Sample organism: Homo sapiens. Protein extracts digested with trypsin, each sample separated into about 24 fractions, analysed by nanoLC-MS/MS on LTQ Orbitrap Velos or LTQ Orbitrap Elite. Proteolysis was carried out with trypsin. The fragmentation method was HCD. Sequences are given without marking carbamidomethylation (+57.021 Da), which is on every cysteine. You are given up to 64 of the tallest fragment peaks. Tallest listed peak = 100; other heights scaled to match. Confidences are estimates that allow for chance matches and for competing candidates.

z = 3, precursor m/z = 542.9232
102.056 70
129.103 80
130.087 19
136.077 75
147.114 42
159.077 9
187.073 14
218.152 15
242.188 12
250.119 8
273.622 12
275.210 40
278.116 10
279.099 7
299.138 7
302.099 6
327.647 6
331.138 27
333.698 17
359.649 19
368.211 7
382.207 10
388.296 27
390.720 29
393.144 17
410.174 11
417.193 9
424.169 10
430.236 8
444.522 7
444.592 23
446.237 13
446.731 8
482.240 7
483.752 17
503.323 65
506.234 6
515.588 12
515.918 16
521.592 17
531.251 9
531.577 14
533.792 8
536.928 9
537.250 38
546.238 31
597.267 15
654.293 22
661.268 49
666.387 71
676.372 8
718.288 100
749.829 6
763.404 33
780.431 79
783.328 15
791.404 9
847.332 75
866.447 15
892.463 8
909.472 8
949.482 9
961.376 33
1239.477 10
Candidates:
1. [Acetyl]-M[Oxidation]RAEDGENYDIKK (prob. 99%)
Theoretical neutral mass: 1625.7355 Da | Precursor error: +7.5 ppm | Matched intensity: 86% | From protein: Tubulin-specific chaperone A (TBCA, O75347) | Organism: Homo sapiens
Annotated peaks:
102.056 70 imm(E)
129.103 80 y1-H2O
130.087 19 y1-NH3
136.077 75 imm(Y)
147.114 42 y1
159.077 9 internal-GE-CO
187.073 14 internal-GE
218.152 15 ?
242.188 12 internal-IK
250.119 8 internal-NY-CO
273.622 12 b4^2+
275.210 40 y2
278.116 10 internal-NY
279.099 7 internal-YD
299.138 7 ?
302.099 6 internal-EDG
327.647 6 ?
331.138 27 b5^2+
333.698 17 y5^2+
359.649 19 b6^2+
368.211 7 ?
382.207 10 y6-NH3^2+
388.296 27 y3
390.720 29 y6^2+
393.144 17 internal-NYD
410.174 11 ?
417.193 9 b3
424.169 10 b7^2+
430.236 8 ?
444.522 7 ?
444.592 23 ?
446.237 13 y7-H2O^2+
446.731 8 y7-NH3^2+
482.240 7 b4-CH4SO
483.752 17 y8^2+
503.323 65 y4
506.234 6 ?
515.588 12 ?
515.918 16 ?
521.592 17 precursor-CH4SO^3+
531.251 9 ?
531.577 14 ?
533.792 8 ?
536.928 9 ?
537.250 38 precursor-NH3^3+
546.238 31 b4
597.267 15 b5-CH4SO
654.293 22 b6-CH4SO
661.268 49 b5
666.387 71 y5
676.372 8 ?
718.288 100 b6
749.829 6 ?
763.404 33 y6-NH3
780.431 79 y6
783.328 15 b7-CH4SO
791.404 9 ?
847.332 75 b7
866.447 15 ?
892.463 8 ?
909.472 8 y7
949.482 9 ?
961.376 33 b8
1239.477 10 b10